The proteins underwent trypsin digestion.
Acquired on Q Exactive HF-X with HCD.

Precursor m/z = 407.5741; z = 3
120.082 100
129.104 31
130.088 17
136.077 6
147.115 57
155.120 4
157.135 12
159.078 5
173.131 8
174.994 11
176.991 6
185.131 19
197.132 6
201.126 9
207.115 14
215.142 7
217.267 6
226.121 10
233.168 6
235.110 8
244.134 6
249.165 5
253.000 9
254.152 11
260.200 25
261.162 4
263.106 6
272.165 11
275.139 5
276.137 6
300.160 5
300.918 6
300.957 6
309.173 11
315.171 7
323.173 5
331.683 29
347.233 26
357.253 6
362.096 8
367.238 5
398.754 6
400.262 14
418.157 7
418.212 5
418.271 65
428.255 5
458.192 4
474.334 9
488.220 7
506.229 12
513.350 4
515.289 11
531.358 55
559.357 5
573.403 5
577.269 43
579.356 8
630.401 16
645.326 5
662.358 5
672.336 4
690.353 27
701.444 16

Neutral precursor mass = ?
The calculation (m/z − 1.00728) × 3 returns 1219.700 Da.

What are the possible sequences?
FDKDAIIASLK (0.99)

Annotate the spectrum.
immonium F: 120.08
y4: 418.27
y1: 147.12
y5: 531.36
b5: 577.27
y1-H2O: 129.10
b6: 690.35
y3: 347.23
y2: 260.20
internal-AI: 185.13
y1-NH3: 130.09
y4-H2O: 400.26
b4: 506.23
internal-AI-CO: 157.14
internal-IAS-H2O: 254.15
internal-IAS: 272.17
y4-NH3++: 201.13
a2: 235.11
internal-KDA: 315.17
b4-H2O: 488.22
b2: 263.11
internal-DK: 244.13
internal-AS: 159.08
a6: 662.36
internal-KDAI: 428.26
internal-DAI: 300.16
y5-H2O: 513.35